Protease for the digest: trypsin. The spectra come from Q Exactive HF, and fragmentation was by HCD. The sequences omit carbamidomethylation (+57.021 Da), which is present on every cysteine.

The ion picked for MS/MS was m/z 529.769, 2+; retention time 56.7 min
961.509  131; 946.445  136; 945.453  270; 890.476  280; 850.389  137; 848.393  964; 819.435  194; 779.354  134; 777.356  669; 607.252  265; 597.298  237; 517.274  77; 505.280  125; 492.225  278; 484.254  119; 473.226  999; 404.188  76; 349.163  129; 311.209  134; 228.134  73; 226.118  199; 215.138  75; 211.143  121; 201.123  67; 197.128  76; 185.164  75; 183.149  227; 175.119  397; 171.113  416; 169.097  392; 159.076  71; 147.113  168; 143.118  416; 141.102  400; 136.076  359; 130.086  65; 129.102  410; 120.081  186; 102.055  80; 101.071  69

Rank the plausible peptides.
IPAGIDEGMR (99%)

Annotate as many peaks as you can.
imm. E (102.055); PA-CO internal (141.102); GI-CO internal (143.118); PA internal (169.097); GI internal (171.113); y1+ (175.119); a2+ (183.149); b2+ (211.143); PAG internal (226.118); y9++ (473.226); y4+ (492.225); y5+ (607.252); y7+ (777.356); y8+ (848.393); y9+ (945.453)

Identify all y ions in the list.
y1, y4, y5, y7, y8 and y9.